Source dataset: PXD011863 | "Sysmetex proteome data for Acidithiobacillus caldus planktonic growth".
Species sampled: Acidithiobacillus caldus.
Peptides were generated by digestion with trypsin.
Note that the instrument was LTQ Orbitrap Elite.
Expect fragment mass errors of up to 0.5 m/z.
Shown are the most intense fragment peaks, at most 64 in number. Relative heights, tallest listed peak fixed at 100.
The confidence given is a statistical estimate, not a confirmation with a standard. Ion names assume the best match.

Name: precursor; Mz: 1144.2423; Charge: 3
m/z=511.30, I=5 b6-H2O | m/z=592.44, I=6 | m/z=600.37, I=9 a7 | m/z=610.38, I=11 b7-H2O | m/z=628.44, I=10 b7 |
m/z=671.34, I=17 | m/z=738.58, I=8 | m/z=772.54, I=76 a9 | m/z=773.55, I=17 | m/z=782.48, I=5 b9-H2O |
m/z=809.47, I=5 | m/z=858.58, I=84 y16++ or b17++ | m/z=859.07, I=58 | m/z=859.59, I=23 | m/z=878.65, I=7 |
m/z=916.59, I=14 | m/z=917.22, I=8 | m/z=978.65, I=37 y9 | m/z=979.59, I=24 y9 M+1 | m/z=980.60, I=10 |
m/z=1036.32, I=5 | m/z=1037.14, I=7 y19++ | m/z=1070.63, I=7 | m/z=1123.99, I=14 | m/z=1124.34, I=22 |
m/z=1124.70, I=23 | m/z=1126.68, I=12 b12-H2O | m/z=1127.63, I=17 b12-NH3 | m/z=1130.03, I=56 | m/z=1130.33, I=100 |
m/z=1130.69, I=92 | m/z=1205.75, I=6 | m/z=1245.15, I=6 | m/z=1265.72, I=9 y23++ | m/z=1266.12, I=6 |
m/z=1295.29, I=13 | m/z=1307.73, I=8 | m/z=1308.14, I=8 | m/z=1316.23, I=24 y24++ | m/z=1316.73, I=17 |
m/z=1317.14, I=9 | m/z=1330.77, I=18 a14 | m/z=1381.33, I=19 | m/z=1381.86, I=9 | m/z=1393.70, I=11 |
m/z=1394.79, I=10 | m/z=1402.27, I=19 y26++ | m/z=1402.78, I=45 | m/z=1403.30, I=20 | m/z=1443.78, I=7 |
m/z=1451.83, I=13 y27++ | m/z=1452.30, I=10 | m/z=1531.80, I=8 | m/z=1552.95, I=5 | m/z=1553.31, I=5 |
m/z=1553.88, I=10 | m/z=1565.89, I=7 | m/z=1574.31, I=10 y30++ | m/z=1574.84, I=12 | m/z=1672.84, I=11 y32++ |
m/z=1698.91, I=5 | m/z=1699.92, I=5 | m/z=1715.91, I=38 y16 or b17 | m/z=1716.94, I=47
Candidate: SPVSGTVTATNEDVAK[Carbamyl]DPGLINKDPYGSGWIAK 35%